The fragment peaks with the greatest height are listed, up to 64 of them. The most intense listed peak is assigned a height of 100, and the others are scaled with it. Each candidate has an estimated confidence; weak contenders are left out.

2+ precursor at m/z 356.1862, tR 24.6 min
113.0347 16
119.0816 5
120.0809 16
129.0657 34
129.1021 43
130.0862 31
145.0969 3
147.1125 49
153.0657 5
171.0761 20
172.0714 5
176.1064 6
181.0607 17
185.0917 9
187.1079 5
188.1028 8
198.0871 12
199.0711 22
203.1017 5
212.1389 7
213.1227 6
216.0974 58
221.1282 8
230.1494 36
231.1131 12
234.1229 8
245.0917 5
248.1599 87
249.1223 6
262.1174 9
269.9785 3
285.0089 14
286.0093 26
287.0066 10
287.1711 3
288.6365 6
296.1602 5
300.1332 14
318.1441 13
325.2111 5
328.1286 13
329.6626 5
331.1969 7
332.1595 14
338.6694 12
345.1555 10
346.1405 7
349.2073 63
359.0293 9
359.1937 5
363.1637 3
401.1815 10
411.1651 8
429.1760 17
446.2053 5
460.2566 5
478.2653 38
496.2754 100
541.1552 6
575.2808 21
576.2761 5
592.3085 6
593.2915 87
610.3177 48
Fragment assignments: 120.08 imm(F); 129.10 y1-H2O; 130.09 y1-NH3; 147.11 y1; 185.09 TT-H2O internal; 188.10 a2; 198.09 b2-H2O; 199.07 b2-NH3; 203.10 TT internal; 216.10 b2; 221.13 FT-CO internal; 230.15 y2-H2O; 231.11 FT-H2O internal; 234.12 NF-CO internal; 248.16 y2; 249.12 FT internal; 262.12 NF internal; 331.20 y3-H2O; 345.16 b3-H2O; 346.14 b3-NH3; 349.21 y3; 363.16 b3; 446.21 b4-H2O; 478.27 y4-H2O; 496.28 y4; 592.31 y5-H2O; 593.29 y5-NH3; 610.32 y5
Peptide call: TNFTTK
How sure: 0.99
Modifications: none | Calculated monoisotopic mass: 710.3599 Da | Intensity explained: 69% | Cleavages seen: 5 of 5 | Organism: Homo sapiens

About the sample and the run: Taxonomy: Homo sapiens. Proteolytic enzyme: trypsin. The peptide ions were fragmented by HCD.